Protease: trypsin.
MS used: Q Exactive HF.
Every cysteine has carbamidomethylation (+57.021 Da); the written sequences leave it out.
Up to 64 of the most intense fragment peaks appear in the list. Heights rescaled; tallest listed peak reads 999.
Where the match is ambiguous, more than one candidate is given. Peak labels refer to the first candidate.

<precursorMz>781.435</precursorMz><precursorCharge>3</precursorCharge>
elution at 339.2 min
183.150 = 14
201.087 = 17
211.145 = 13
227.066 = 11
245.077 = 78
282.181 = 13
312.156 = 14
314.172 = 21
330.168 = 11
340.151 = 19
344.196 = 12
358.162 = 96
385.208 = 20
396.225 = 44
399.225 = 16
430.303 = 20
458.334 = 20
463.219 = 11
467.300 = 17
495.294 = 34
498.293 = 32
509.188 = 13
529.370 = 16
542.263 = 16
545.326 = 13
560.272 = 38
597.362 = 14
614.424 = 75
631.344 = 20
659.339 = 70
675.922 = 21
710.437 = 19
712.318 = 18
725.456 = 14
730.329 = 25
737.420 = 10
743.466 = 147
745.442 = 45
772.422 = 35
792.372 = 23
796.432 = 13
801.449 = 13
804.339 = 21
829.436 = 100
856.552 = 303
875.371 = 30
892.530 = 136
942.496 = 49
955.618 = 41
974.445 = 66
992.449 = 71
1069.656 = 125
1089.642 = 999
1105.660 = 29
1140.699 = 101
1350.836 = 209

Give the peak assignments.
856.55 = y8, 1350.84 = y13, 743.47 = y7, 1069.66 = y10, 1140.70 = y11, 614.42 = y6, 992.45 = b9, 974.45 = b9-H2O, 396.23 = int PLAN, 955.62 = y9, 495.29 = int PLANV, 875.37 = b8-H2O, 730.33 = b7, 314.17 = b3, 675.92 = y13++, 458.33 = y4, 385.21 = b4, 712.32 = b7-H2O, 201.09 = b2, 399.23 = int VLEG, 725.46 = y14++, 282.18 = int PLA, 509.19 = int TDEY

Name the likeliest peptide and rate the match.
AELATDEYVPLANVLEGVVIVK (prob. 99%)
Probable second peptide in the scan: EDLIPVFSEVLGIK, 2+, precursor 779.94. Ions: 245.08 = b2, 358.16 = b3, 430.30 = y4, 529.37 = y5, 745.44 = y7